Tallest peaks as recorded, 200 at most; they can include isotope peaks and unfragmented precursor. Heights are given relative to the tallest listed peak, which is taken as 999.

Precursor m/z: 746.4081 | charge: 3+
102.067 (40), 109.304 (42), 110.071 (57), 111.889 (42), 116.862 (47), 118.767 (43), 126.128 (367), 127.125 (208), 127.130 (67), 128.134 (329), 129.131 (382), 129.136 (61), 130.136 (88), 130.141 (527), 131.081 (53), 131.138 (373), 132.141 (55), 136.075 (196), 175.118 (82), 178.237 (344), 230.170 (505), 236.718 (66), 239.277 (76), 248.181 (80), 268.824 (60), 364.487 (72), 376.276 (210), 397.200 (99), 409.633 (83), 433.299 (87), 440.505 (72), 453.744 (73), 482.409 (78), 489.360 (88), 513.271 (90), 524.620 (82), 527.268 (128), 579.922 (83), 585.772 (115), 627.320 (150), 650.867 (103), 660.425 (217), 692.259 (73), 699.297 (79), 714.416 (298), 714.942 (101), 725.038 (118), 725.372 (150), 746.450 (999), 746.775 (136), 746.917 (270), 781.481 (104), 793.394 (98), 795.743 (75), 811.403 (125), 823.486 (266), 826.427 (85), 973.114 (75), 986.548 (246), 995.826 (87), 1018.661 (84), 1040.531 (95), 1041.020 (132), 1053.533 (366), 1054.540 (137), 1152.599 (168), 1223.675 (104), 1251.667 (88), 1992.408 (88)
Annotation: y4 660.425; y5 823.486; y6 986.548; b5 627.320; b7 811.403; b9 1053.533; b9²⁺ 527.268; b10 1152.599; b11 1251.667; b7-H2O 793.394; b7-H2O²⁺ 397.200; b8-H2O²⁺ 453.744; a11 1223.675; imm Y 136.075; intact tag 230.170; tag reporter 126.128; tag reporter 127.125; tag reporter 127.130; tag reporter 128.134; tag reporter 129.131; tag reporter 129.136; tag reporter 130.136; tag reporter 130.141; tag reporter 131.138; tag reporter+i 132.141; b9+i 1054.540
Rank 1: VREQNPSIEVVYYNK(+229.16)GL, very strong, 98%
Modifications: a TMT 6/10/11-plex tag on K15 | Formula: C98[13C]4H162N25[15N]O30 | Calculated monoisotopic mass: 2236.2055 Da | Precursor mass error: -1.3 ppm | Explained intensity: 51% | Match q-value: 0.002 | Source protein: Sidoreflexin (SFXN3, A0ABI7WZG2) | Neutral mass: 2236.202 Da | Order not fixed by the main ion series: V1-N5, P6-S7, I8-E9, N14-L17

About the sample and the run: Taxon: Felis catus. Experimental condition: material: kidney medulla. The sample was digested using trypsin. Spectra were acquired on Orbitrap Fusion Lumos.